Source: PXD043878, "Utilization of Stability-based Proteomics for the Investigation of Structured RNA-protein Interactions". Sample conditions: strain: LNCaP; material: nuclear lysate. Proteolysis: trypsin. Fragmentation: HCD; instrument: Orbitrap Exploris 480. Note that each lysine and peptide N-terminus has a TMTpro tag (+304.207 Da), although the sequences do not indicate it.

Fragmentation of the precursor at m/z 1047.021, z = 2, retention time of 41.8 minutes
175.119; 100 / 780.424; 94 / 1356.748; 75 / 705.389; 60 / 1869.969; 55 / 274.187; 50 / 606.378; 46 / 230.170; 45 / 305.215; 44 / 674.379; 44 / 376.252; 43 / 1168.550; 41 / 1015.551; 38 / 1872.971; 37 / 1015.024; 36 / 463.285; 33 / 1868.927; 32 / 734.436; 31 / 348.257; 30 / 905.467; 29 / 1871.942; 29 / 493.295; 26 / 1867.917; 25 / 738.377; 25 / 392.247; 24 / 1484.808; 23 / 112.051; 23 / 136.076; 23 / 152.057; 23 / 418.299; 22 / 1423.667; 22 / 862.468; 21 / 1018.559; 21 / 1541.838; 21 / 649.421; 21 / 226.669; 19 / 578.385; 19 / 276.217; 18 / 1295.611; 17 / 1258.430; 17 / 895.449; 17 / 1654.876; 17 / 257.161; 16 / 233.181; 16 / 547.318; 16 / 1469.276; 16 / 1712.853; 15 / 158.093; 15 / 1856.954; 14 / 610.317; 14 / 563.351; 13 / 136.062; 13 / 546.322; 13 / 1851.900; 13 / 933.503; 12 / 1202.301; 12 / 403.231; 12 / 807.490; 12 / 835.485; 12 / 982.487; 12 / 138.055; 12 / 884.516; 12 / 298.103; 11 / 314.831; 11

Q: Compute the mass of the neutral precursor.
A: Neutral mass: 2092.027 Da; formula: (m/z − 1.00728) × 2.

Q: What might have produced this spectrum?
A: STLQTM(ox)ESDIYTEVR
How sure: 0.99

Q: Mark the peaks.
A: y1 175.119; y2 274.187; y3 403.231; y6 780.424; y7 895.449; y8 982.487; b1 392.247; b2 493.295; b3 606.378; b4 734.436; b5 835.485; y1-17 158.093; y2-17 257.161; y12-64 1423.667; b9-18 1295.611; a3 578.385; a5 807.490; precursor-64^2 1015.024; imm Y 136.076; intact tag 305.215

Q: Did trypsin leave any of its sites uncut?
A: It has none.

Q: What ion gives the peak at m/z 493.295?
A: The annotation at m/z 493.295 is b2, which stands for the first 2 residues (ST), charge 1+.